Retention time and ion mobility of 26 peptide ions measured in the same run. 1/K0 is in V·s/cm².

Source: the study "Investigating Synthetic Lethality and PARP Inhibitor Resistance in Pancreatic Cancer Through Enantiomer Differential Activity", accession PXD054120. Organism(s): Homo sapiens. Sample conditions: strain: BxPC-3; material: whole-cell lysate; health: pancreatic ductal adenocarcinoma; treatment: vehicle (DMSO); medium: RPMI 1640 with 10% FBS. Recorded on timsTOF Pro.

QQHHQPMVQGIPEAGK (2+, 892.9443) RT 18.1 min; 1/K0 = 1.080
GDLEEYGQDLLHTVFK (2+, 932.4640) RT 53.1 min; 1/K0 = 1.196
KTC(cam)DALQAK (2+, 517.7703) RT 7.8 min; 1/K0 = 0.857
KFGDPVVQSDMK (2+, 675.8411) RT 23.4 min; 1/K0 = 0.958
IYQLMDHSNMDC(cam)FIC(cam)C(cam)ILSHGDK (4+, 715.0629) RT 49.4 min; 1/K0 = 0.906
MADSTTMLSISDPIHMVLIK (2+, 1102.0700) RT 50.5 min; 1/K0 = 1.337
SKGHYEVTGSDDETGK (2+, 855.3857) RT 11.9 min; 1/K0 = 1.037
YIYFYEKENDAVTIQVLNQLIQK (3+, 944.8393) RT 58.5 min; 1/K0 = 1.157
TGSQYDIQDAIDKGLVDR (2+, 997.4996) RT 37.8 min; 1/K0 = 1.155
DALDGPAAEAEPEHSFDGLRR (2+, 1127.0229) RT 30.7 min; 1/K0 = 1.213
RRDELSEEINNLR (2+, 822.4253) RT 26.0 min; 1/K0 = 1.037
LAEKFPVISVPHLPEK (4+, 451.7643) RT 37.4 min; 1/K0 = 0.820
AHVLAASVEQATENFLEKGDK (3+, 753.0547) RT 39.3 min; 1/K0 = 0.998
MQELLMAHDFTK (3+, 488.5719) RT 32.8 min; 1/K0 = 0.801
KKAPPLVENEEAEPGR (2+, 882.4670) RT 16.4 min; 1/K0 = 1.069
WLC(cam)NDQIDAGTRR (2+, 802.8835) RT 24.2 min; 1/K0 = 1.053
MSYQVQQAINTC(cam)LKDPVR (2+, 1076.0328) RT 34.6 min; 1/K0 = 1.237
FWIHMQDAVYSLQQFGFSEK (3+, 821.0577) RT 58.5 min; 1/K0 = 0.955
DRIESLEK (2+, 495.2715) RT 16.3 min; 1/K0 = 0.830
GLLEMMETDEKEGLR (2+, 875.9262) RT 41.0 min; 1/K0 = 1.149
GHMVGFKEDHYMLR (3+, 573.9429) RT 23.2 min; 1/K0 = 0.844
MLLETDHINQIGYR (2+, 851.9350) RT 33.5 min; 1/K0 = 1.088
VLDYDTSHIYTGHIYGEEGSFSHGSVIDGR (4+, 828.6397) RT 35.6 min; 1/K0 = 1.059
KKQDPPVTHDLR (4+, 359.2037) RT 11.4 min; 1/K0 = 0.720
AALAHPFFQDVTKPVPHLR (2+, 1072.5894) RT 32.4 min; 1/K0 = 1.241
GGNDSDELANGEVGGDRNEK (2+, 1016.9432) RT 17.5 min; 1/K0 = 1.122